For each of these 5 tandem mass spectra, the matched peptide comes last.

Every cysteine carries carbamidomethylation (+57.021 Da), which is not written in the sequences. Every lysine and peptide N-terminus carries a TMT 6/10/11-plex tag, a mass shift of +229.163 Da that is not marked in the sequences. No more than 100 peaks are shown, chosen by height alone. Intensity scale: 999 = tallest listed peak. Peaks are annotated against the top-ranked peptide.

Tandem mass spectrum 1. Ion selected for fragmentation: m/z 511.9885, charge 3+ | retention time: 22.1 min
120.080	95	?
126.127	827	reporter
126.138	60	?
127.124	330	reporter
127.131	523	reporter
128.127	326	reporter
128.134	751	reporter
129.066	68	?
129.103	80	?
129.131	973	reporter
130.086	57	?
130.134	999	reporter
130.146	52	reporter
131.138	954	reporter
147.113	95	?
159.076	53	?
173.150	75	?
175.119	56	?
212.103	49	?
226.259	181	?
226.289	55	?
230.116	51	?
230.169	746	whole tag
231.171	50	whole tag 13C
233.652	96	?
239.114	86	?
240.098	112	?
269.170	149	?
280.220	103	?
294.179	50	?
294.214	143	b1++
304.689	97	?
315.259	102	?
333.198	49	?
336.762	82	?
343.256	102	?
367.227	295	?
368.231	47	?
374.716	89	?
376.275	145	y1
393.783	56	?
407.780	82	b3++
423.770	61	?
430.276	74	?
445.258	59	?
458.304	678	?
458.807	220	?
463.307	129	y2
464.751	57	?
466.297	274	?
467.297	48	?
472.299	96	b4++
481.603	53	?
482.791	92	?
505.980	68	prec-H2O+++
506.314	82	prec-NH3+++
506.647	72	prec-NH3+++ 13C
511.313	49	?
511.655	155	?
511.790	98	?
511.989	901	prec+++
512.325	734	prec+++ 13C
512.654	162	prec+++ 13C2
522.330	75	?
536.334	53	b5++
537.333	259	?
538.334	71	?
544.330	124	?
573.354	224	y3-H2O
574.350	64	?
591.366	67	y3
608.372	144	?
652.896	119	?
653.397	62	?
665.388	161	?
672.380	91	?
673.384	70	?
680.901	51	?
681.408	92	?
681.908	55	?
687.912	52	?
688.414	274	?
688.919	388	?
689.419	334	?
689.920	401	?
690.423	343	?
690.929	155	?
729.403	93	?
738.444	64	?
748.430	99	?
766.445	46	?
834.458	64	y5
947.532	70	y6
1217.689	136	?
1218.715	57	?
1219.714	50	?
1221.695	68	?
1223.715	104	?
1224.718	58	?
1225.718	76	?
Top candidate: KLNEQSK [90%]
Chemical formula: C59[13C]12H123N14[15N]3O19
Calculated mass: 1532.9495 Da
Precursor mass error: -3.8 ppm
Precursor neutral mass: 1532.944 Da
Residues whose order the peaks leave open: none

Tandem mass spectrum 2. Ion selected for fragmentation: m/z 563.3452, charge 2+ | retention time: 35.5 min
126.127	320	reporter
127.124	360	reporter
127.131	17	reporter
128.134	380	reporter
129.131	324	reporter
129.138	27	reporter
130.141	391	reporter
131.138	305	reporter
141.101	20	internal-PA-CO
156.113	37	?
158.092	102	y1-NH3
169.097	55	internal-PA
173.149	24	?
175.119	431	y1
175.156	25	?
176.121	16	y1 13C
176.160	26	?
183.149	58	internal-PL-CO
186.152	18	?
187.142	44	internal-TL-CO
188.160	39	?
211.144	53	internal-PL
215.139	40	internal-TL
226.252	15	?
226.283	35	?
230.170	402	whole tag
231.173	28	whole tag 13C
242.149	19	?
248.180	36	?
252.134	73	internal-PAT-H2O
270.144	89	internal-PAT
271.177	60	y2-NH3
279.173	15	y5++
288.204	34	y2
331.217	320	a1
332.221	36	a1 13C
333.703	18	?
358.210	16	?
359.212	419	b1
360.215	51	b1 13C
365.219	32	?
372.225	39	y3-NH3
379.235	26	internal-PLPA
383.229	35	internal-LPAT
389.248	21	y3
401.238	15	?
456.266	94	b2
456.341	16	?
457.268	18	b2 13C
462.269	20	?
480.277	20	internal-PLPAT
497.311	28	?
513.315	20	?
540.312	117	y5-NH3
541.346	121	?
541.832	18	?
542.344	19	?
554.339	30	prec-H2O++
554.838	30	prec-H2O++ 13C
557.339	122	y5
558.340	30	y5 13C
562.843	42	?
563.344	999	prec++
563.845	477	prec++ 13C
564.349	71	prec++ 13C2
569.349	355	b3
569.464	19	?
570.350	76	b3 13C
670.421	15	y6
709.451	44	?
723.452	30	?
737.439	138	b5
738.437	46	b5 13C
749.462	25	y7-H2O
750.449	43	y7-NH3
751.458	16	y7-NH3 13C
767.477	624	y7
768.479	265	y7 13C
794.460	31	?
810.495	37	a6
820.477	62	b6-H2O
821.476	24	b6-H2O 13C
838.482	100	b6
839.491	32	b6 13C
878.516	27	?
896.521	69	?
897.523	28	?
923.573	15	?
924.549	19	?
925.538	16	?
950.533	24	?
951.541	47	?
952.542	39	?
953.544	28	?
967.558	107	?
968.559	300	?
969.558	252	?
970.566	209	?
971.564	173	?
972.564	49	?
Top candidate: EPLPATLR [99%]
Chemical formula: C48[13C]4H89N12[15N]O14
Calculated mass: 1124.6756 Da
Precursor mass error: +0.2 ppm
Precursor neutral mass: 1124.676 Da
Residues whose order the peaks leave open: P4-A5

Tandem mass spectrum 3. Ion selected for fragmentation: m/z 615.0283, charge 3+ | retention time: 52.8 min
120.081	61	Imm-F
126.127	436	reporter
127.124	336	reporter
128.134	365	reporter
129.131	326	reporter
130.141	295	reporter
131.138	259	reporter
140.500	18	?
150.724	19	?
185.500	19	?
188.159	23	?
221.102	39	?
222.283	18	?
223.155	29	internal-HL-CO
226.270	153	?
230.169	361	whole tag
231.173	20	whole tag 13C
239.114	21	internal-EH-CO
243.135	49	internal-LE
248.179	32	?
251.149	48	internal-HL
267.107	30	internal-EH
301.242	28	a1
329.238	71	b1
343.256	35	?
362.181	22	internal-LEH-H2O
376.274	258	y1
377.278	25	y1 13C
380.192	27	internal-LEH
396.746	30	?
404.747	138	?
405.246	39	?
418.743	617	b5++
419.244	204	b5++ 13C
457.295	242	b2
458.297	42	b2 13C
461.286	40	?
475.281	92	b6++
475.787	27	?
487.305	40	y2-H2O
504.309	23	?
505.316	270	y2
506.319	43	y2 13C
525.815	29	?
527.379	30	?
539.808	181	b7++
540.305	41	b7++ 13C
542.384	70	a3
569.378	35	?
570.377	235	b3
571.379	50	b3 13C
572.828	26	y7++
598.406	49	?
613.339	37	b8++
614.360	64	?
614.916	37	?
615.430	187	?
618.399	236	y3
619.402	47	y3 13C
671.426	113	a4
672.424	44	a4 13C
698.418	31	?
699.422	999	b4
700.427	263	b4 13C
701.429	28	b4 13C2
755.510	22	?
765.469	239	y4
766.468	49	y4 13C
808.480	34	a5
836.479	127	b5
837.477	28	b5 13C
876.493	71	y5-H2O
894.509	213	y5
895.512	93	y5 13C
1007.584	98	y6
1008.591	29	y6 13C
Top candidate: VQLEHLEFLEK [99%]
Chemical formula: C80[13C]8H141N17[15N]2O23
Calculated mass: 1842.0657 Da
Precursor mass error: -1.4 ppm
Precursor neutral mass: 1842.063 Da
Residues whose order the peaks leave open: none

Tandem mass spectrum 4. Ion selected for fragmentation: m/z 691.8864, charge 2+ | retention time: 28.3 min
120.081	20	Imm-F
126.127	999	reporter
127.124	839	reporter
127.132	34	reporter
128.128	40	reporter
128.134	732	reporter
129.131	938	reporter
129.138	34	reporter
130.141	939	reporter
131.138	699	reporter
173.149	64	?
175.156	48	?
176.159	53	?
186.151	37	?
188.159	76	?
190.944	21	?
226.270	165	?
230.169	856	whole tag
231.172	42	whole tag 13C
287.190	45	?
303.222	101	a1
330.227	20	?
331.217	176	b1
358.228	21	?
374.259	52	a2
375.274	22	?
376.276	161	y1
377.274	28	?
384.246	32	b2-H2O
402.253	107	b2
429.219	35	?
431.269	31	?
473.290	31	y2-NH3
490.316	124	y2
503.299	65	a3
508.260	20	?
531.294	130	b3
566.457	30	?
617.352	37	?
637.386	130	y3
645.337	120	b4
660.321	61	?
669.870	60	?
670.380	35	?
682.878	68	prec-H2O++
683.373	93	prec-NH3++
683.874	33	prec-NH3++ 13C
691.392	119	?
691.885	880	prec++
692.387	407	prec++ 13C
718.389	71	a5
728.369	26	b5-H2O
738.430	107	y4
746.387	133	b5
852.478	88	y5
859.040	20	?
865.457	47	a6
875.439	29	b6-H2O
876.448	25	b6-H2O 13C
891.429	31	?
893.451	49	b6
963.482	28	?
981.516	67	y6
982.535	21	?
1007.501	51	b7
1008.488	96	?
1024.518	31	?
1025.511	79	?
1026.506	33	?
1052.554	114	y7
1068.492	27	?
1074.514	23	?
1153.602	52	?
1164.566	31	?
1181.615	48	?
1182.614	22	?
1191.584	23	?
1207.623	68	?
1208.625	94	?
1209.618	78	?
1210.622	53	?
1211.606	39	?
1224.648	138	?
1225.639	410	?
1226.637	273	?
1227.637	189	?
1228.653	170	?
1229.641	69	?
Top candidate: TAENTFNK [99%]
Chemical formula: C55[13C]8H101N13[15N]2O19
Calculated mass: 1381.7607 Da
Precursor mass error: -1.8 ppm
Precursor neutral mass: 1381.758 Da
Residues whose order the peaks leave open: none

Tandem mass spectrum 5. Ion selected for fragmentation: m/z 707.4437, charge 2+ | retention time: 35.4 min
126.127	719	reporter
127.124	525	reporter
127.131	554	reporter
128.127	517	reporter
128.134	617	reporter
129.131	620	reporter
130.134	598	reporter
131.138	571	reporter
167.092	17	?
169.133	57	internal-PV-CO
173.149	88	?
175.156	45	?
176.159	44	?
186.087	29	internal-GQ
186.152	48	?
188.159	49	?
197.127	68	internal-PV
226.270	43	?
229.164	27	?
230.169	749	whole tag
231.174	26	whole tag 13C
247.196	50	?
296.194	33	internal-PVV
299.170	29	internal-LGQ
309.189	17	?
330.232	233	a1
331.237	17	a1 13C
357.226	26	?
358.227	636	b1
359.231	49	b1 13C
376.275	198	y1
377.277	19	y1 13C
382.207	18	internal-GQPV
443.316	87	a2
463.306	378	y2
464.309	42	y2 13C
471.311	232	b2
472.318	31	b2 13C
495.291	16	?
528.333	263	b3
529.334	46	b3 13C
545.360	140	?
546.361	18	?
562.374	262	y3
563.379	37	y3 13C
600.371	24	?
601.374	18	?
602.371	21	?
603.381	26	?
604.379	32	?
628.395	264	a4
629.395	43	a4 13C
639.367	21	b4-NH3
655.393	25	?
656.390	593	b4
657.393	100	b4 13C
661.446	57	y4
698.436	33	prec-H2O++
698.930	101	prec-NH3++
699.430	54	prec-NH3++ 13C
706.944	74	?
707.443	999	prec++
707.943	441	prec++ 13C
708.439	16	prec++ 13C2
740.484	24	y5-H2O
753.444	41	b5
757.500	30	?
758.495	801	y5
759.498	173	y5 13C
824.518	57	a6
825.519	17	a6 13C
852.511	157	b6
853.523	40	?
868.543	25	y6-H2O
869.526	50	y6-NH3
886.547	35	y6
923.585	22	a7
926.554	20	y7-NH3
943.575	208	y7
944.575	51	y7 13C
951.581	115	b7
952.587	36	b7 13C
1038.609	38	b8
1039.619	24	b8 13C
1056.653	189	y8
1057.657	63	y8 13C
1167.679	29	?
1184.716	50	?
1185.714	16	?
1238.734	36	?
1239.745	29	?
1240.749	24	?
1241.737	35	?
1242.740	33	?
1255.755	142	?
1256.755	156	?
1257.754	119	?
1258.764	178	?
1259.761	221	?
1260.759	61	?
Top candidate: QLGQPVVSK [99%]
Chemical formula: C58[13C]8H114N14[15N]2O17
Calculated mass: 1412.8757 Da
Precursor mass error: -2.0 ppm
Precursor neutral mass: 1412.873 Da
Residues whose order the peaks leave open: none

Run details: Species of origin: Homo sapiens. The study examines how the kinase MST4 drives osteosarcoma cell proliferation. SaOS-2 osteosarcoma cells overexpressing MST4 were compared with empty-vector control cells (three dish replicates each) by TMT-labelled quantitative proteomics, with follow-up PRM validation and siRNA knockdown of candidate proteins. Conditions of this sample: strain: SaOS-2; material: osteosarcoma cells; tmt mix: MST4 overexpression and empty vector control, three replicates each. Enzyme used for proteolysis: trypsin. Which instrument and fragmentation? Orbitrap Fusion and HCD.